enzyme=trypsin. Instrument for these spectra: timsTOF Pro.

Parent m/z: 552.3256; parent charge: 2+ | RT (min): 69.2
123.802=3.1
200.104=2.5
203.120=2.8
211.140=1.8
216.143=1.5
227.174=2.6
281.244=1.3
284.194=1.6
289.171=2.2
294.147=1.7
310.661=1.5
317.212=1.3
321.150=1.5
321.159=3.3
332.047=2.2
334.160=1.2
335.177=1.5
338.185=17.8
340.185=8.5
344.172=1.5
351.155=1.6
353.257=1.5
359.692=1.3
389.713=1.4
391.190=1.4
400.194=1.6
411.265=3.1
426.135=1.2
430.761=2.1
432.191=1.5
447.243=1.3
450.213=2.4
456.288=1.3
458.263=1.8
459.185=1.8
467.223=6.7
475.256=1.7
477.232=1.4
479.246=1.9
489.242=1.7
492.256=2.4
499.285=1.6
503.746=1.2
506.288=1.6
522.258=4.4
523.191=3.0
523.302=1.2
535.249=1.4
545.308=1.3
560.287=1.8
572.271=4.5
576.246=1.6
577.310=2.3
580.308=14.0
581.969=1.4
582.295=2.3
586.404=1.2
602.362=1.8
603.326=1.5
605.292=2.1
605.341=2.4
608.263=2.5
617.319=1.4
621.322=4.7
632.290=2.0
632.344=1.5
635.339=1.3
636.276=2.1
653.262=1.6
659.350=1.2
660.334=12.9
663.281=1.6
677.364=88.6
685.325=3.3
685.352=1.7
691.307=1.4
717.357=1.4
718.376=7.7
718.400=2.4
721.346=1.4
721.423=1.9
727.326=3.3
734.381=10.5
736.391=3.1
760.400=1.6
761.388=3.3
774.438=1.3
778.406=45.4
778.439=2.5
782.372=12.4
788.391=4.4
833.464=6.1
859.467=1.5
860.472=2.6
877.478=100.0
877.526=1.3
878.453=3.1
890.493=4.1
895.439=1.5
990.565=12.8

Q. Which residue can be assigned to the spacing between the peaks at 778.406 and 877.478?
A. The observed gap, 99.072, agrees with the residue mass of valine (V), 99.068.

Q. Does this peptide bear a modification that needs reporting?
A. Modifications to report: none.

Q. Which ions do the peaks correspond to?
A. 338.185 is y2; 467.223 is y3; 580.308 is y4; 677.364 is y5; 778.406 is y6; 389.713 is y6++; 877.478 is y7; 990.565 is y8; 227.174 is b2; 321.159 is y2-NH3; 659.350 is y5-H2O; 660.334 is y5-NH3; 760.400 is y6-H2O; 761.388 is y6-NH3; 859.467 is y7-H2O; 340.185 is PLE internal

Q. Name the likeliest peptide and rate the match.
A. LIVTPLEYR
Reliability: very strong
Other candidates: nothing close

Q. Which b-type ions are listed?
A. b2.

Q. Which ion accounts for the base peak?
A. m/z: 877.478 | Ion: y7 | Description: the last 7 residues (VTPLEYR), charge 1+

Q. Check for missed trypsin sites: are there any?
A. None.

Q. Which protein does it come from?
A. Uncharacterized membrane protein C61.05 (SPCC61.05, O94349), residues 54 to 62.